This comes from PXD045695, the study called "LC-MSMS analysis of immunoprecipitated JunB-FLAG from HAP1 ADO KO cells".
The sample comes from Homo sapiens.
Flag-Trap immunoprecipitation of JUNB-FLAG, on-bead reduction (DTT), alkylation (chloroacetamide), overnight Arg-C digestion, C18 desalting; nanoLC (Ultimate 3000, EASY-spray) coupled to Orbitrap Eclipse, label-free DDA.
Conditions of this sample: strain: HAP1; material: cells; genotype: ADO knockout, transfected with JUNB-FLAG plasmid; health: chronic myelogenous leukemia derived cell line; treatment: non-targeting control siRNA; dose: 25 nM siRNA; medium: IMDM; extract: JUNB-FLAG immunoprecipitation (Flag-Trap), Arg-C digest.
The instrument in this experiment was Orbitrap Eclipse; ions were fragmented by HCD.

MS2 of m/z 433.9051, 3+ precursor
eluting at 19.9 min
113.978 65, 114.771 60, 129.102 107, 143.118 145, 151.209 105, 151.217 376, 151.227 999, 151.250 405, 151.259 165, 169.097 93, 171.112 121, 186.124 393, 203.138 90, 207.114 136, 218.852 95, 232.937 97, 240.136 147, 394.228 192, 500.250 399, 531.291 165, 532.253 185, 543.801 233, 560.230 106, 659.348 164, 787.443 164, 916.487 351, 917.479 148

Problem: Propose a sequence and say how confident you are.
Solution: NVAVEKQNLER
P(correct): 99%

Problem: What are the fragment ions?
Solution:
| m/z | ion |
|---|---|
| 531.291 | y(4) |
| 659.348 | y(5) |
| 787.443 | y(6) |
| 394.228 | y(6)^2+ |
| 916.487 | y(7) |
| 543.801 | y(9)^2+ |
| 186.124 | a(2) |
| 500.250 | int EKQN |

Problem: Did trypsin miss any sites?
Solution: 1, located after K6.

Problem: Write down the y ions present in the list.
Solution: y4, y5, y6, y7 and y9.

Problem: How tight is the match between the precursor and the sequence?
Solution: The error is -0.6 ppm, given a calculated m/z of 433.9054.